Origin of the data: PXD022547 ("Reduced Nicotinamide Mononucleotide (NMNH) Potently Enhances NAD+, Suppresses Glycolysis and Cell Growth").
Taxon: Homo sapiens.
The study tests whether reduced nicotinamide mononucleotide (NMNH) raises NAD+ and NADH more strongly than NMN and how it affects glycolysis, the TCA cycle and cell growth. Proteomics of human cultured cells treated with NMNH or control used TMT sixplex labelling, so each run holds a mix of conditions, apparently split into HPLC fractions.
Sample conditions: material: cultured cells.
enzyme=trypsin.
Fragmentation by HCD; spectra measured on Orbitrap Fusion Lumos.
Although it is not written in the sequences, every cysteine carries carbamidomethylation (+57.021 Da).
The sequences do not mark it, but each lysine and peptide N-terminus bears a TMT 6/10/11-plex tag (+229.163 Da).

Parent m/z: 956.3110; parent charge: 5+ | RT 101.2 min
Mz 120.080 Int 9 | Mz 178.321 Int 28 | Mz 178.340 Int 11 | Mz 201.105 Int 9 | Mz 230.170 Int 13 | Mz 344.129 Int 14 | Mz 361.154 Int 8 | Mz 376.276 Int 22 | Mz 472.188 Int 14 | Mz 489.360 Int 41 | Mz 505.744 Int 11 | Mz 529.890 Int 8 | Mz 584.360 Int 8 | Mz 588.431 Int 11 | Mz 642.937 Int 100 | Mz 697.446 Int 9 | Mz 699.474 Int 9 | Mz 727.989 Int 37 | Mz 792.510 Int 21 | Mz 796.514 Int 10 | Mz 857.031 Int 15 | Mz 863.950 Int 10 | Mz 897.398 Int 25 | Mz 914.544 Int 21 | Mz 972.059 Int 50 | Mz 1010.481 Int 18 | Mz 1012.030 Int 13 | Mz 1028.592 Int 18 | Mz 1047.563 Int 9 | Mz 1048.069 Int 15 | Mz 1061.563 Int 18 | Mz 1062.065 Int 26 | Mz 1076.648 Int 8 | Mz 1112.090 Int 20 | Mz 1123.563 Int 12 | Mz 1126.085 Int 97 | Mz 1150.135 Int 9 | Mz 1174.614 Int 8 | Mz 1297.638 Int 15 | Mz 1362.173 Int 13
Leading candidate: CSEGSFLLTTFPRPVTVEPMDQLDDEEGLPEKLVIK
ID confidence: 99%
Formula: C205[13C]12H349N46[15N]3O66S2
Error: -0.6 ppm
Matched intensity: 83%
Cleavages seen: 21 of 35
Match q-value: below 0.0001
From protein: Non-POU domain-containing octamer-binding protein (NONO, Q15233)
Protein's organism: Homo sapiens
Stretches of unproven order: C1-F6, T9-T16, P30-E31, K32-L33
Fragment annotation:
Mz 120.080 Int 9 = Imm-F | Mz 178.321 Int 28 = unassigned | Mz 178.340 Int 11 = unassigned | Mz 201.105 Int 9 = unassigned | Mz 230.170 Int 13 = cleaved tag | Mz 344.129 Int 14 = PMD internal | Mz 361.154 Int 8 = unassigned | Mz 376.276 Int 22 = y1 | Mz 472.188 Int 14 = PMDQ internal | Mz 489.360 Int 41 = y2 | Mz 505.744 Int 11 = unassigned | Mz 529.890 Int 8 = y5++ | Mz 584.360 Int 8 = PEK internal | Mz 588.431 Int 11 = y3 | Mz 642.937 Int 100 = y7++ | Mz 697.446 Int 9 = LPEK internal | Mz 699.474 Int 9 = y8++ | Mz 727.989 Int 37 = y9++ | Mz 792.510 Int 21 = y10++ | Mz 796.514 Int 10 = PEKLV internal | Mz 857.031 Int 15 = y11++ | Mz 863.950 Int 10 = unassigned | Mz 897.398 Int 25 = b6 | Mz 914.544 Int 21 = y12++ | Mz 972.059 Int 50 = y13++ | Mz 1010.481 Int 18 = b7 | Mz 1012.030 Int 13 = b16++ | Mz 1028.592 Int 18 = y14++ | Mz 1047.563 Int 9 = unassigned | Mz 1048.069 Int 15 = unassigned | Mz 1061.563 Int 18 = b17++ | Mz 1062.065 Int 26 = b17++ iso1 | Mz 1076.648 Int 8 = unassigned | Mz 1112.090 Int 20 = unassigned | Mz 1123.563 Int 12 = b8 | Mz 1126.085 Int 97 = b18++ | Mz 1150.135 Int 9 = y16++ | Mz 1174.614 Int 8 = b19++ | Mz 1297.638 Int 15 = b21++ | Mz 1362.173 Int 13 = unassigned